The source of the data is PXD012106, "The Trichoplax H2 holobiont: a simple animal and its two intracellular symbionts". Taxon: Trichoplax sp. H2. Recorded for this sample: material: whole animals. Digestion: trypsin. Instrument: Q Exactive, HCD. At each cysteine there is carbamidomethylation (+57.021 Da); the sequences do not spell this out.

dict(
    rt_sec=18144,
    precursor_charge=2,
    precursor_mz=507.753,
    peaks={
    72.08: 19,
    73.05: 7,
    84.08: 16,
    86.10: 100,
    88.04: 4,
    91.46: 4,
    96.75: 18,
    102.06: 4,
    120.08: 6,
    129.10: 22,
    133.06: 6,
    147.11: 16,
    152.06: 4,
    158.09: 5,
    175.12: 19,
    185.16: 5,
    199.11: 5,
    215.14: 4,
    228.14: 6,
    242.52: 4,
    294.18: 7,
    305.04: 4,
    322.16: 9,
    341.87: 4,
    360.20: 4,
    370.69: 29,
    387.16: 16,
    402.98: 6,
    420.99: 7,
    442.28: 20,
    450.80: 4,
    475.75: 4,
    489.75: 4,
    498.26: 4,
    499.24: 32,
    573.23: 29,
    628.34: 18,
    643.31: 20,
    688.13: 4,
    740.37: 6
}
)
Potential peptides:
#1 RDDGEPLGR (confidence 0.80)
Neutral mass: 1013.491 Da
Ions assigned: 86.10 = imm. L/I | 499.24 = precursor-17^2 | 573.23 = b5 | 442.28 = y4 | 175.12 = y1 | 628.34 = y6 | 387.16 = b3 | 158.09 = y1-17 | 88.04 = imm. D | 102.06 = imm. E